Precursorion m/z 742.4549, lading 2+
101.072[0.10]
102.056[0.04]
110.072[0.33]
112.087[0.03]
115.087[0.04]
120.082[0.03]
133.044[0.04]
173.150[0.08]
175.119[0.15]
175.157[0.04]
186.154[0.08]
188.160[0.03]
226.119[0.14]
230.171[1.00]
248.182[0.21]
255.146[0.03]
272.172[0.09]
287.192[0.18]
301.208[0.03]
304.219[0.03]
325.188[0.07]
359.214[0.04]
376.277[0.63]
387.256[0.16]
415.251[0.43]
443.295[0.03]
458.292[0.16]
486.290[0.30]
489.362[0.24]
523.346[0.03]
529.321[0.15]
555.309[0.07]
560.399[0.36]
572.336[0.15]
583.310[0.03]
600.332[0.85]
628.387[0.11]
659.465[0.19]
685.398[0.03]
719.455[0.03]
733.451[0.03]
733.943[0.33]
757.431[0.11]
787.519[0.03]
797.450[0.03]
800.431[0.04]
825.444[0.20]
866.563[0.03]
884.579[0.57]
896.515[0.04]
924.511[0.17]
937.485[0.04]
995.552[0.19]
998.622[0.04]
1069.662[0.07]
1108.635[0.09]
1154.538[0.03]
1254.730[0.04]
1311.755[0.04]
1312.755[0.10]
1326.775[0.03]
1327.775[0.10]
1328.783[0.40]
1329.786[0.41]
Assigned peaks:
* 376.277 = y1 +K(tmt)
* 489.362 = y2 +L
* 560.399 = y3 +A
* 659.465 = y4 +V
* 787.519 = y5 +Q
* 884.579 = y6 +P
* 998.622 = y7 +N
* 1069.662 = y8 +A
* 287.192 = b1 +(tmt)-G
* 415.251 = b2 +Q
* 486.290 = b3 +A
* 600.332 = b4 +N
* 825.444 = b6 +PQ
* 924.511 = b7 +V
* 995.552 = b8 +A
* 1108.635 = b9 +L
* 583.310 = b4-NH3
* 387.256 = a2
* 458.292 = a3
* 572.336 = a4
* 797.450 = a6
* 896.515 = a7
* 733.451 = parent-H2O++
* 733.943 = parent-NH3++
* 226.119 = int PQ
* 325.188 = int PQV
* 101.072 = immonium Q
* 230.171 = whole tag
Hits:
1. (tmt)-GQANPQVALK(tmt) | very high
Formula: C60[13C]8H116N16[15N]2O18
Matched intensity: 68%
Bond coverage: 9 of 9

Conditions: Proteins were cut into peptides with trypsin. Spectra were acquired by HCD fragmentation; the instrument was Q Exactive.